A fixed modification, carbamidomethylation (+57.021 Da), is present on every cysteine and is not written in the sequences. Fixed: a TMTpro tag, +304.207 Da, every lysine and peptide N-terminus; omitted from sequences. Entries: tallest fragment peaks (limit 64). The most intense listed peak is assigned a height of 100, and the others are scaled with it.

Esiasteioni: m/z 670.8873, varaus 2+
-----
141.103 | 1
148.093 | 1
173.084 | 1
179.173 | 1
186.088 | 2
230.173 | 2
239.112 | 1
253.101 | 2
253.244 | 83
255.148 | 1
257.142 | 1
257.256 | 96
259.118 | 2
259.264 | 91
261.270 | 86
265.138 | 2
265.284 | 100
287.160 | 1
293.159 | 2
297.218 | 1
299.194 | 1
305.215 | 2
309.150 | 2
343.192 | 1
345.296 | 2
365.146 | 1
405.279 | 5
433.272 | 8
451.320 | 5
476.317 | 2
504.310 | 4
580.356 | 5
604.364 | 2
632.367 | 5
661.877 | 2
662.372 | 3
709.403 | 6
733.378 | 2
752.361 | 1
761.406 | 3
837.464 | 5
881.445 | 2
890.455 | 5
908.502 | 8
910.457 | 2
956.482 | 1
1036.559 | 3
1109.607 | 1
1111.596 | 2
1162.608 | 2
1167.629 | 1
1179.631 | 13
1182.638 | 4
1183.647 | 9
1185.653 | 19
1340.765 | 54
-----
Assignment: QAEAGEK, 85%; else QAEDAAK, 5%
Molecular formula: C45[13C]14H99N11[15N]4O19
Bonds covered: 4 of 6
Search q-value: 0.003
Measured neutral mass: 1339.760 Da
Fragment ions (first sequence):
mz,ion
451.320,y1
837.464,y5
908.502,y6
433.272,b1
504.310,b2
761.406,b5
890.455,b6
405.279,a1
476.317,a2
661.877,p-H2O++
662.372,p-NH3++
1340.765,p
305.215,intact tag

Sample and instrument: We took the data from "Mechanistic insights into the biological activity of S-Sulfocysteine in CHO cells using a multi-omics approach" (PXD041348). The sample was prepared from Cricetulus griseus. The sample: run type: fraction series; strain: CHO-K1 GS; material: cells; extract: tryptic peptides, high pH reversed-phase fraction; fraction: fraction 1. Protease: trypsin. The instrument in this experiment was timsTOF Pro.